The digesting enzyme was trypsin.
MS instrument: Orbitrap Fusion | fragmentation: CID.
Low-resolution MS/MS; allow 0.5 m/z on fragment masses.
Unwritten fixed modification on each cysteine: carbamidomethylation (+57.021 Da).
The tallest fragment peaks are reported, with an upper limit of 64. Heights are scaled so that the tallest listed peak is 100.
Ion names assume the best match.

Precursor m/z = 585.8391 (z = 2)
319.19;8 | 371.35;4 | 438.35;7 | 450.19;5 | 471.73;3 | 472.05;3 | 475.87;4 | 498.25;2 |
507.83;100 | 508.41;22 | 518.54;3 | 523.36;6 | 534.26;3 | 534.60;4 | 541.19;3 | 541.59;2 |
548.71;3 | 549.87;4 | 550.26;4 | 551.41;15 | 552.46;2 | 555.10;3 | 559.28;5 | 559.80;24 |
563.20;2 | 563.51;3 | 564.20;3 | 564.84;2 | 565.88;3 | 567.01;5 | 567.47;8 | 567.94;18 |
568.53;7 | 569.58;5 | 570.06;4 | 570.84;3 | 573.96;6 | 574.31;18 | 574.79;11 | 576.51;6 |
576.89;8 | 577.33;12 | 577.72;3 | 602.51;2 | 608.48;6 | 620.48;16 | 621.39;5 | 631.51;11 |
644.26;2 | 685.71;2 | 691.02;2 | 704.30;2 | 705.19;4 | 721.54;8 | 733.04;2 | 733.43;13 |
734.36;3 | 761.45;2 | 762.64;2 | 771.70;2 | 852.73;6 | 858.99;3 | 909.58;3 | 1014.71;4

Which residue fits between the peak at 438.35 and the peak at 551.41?
The gap is 113.06, which matches leucine or isoleucine (L/I), residue mass 113.08.

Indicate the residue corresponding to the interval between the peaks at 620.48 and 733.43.
The step is 112.95; leucine or isoleucine (L/I) has residue mass 113.08 and matches it.

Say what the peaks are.
319.19: y3+ +GSR, 450.19: y4+ +M, 563.51: y5+ +I, 620.48: y6+ +G, 733.43: y7+ +I, 1014.71: y10+ +PAI, 507.83: y10++, 438.35: b5+, 551.41: b6+ +I, 608.48: b7+ +G, 721.54: b8+ +I, 909.58: b10+ +MG, 552.46: b6+ isotope, 621.39: y6+ isotope, 734.36: y7+ isotope

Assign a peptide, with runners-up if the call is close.
1) GVPAIIGIMGSR 99%

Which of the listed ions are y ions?
y3, y4, y5, y6, y7 and y10.

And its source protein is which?
Probable methyltransferase PMT17 (At4g10440, Q9SZX8), residues 259 to 270 (not unique: other genes encoding it, 6).

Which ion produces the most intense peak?
The peak at m/z 507.83 is y10++: the last 10 residues (PAIIGIMGSR), charge 2+.